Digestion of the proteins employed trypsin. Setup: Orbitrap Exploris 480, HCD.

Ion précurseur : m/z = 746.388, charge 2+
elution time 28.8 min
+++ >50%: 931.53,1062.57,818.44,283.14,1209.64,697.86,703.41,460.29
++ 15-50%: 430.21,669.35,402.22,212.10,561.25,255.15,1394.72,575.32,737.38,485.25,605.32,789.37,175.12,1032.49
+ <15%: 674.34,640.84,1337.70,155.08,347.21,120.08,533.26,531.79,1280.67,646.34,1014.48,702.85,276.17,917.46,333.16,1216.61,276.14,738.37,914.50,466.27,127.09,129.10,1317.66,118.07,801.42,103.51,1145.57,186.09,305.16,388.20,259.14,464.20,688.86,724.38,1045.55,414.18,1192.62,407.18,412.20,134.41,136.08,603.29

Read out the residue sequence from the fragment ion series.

At charge 2+, a precursor m/z of 746.388 gives a neutral mass of 1490.761 Da.

y series from the C-terminal end, starting value H2O + H+ (19.018):
y1 175.12: +156.10 = R
y2 276.17: +101.05 = T
y3 347.21: +71.04 = A
y4 460.29: +113.08 = L/I
y5 575.32: +115.03 = D
y6 703.41: +128.09 = K
y7 818.44: +115.03 = D
y8 931.53: +113.09 = L/I
y9 1062.57: +131.04 = M
y10 1209.64: +147.07 = F
y11 1280.67: +71.03 = A
y12 1337.70: +57.03 = G
y13 1394.72: +57.02 = G
Spacing between the final y ion and MH+: 97.05 = P

b series (read from the N-terminus; start 1.007, a proton):
b2 155.08: +154.07 = a gap (could be G + P, in either order)
b3 212.10: +57.02 = G
b4 283.14: +71.04 = A
b5 430.21: +147.07 = F
b6 561.25: +131.04 = M
b7 674.34: +113.09 = L/I
b8 789.37: +115.03 = D
b9 917.46: +128.09 = K
b10 1032.49: +115.03 = D
b11 1145.57: +113.08 = L/I
b12 1216.61: +71.04 = A
b13 1317.66: +101.05 = T
MH+ minus water minus the last b ion: 156.10 = R

Matched peptide: PGGAFMLDKDLATR. Calculated mass: 1490.755 Da. The mass differences alone cannot distinguish L from I.

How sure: 99%
Fragment assignments:
F immonium: 120.08
a2: 127.09
b2: 155.08
y1: 175.12
internal-GGA: 186.09
b3: 212.10
a4: 255.15
y2-NH3: 259.14
internal-GAF: 276.14
y2: 276.17
b4: 283.14
internal-GGAF: 333.16
y3: 347.21
a5: 402.22
internal-GAFM: 407.18
b5-H2O: 412.20
b5: 430.21
y4: 460.29
y8²⁺: 466.27
y9²⁺: 531.79
a6: 533.26
b6: 561.25
y5: 575.32
y10²⁺: 605.32
y11²⁺: 640.84
a7: 646.34
y12²⁺: 669.35
b7: 674.34
y13-H2O²⁺: 688.86
y13²⁺: 697.86
y6: 703.41
precursor-H2O²⁺: 737.38
b8: 789.37
y7-NH3: 801.42
y7: 818.44
y8-NH3: 914.50
b9: 917.46
y8: 931.53
b10-H2O: 1014.48
b10: 1032.49
y9-NH3: 1045.55
y9: 1062.57
b11: 1145.57
y10-NH3: 1192.62
y10: 1209.64
b12: 1216.61
y11: 1280.67
b13: 1317.66
y12: 1337.70
y13: 1394.72